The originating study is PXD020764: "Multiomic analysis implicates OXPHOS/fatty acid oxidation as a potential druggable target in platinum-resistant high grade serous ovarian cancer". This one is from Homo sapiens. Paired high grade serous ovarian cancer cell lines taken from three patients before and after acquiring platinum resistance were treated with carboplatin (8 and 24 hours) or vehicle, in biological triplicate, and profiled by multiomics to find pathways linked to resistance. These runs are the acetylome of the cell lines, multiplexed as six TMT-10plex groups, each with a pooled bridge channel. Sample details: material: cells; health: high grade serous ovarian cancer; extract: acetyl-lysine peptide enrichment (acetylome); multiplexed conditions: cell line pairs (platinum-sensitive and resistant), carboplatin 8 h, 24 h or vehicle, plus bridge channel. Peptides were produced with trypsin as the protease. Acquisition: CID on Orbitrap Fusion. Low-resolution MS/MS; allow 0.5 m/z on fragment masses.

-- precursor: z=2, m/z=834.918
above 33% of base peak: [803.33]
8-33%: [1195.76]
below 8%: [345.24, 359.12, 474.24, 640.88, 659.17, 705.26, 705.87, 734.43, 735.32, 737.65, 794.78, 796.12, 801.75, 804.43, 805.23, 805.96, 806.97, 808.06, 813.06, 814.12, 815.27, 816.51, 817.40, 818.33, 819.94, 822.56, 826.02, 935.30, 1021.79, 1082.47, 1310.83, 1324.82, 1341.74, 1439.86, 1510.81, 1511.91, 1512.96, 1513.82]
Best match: (+229.16)-EDSSSAEFLEK(+42.01)R
Posterior probability: 0.99
Lower-ranked matches: none
Modifications: a TMT 6/10/11-plex tag on the N-terminus and acetylation on K11
Theoretical neutral mass: 1667.8205 Da
Bond coverage: 4 of 11
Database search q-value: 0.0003
Protein match: Sorting nexin-1 (SNX1, Q13596)
Protein positions: 227-238
Organism: Homo sapiens
Ions assigned: y2 345.24 | y5 734.43 | precursor-H2O^2 826.02 | b7 935.30 | b8 1082.47 | y10 or b9 1195.76 | y11 1310.83 | b10 1324.82